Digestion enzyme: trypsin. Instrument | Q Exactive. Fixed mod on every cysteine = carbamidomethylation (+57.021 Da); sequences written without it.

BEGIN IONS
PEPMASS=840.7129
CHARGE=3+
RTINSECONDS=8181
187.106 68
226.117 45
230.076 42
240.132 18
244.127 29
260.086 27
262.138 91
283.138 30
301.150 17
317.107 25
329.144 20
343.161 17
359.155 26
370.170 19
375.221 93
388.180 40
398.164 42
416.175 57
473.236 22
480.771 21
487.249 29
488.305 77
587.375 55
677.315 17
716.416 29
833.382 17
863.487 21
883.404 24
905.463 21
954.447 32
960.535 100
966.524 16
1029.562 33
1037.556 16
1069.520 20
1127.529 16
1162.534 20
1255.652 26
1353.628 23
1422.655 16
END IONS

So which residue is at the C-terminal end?
It is lysine (K).

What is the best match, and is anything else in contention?
VSGDGVIEKDS(ph)PES(ph)PFEVIIDK
How sure: 0.99

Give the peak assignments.
262.138: y2
375.221: y3
488.305: y4
587.375: y5
716.416: y6
863.487: y7
960.535: y8
480.771: y8++
1127.529: y9
1353.628: y11
677.315: y11++
187.106: b2
244.127: b3
359.155: b4
416.175: b5
1029.562: y9-H3PO4
1255.652: y11-H3PO4
1422.655: y12-H3PO4
833.382: y14-H3PO4++
954.447: y16-H3PO4++
226.117: b3-H2O
398.164: b5-H2O
1069.520: b11-H3PO4
388.180: a5
230.076: int GDG
260.086: int SGD
317.107: int SGDG
329.144: int GDGV
473.236: int PFEV

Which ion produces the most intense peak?
m/z 960.535: y8, the last 8 residues (PFEVIIDK), charge 1+.

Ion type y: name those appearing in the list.
y2, y3, y4, y5, y6, y7, y8, y9 and y11.

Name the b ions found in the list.
b2, b3, b4 and b5.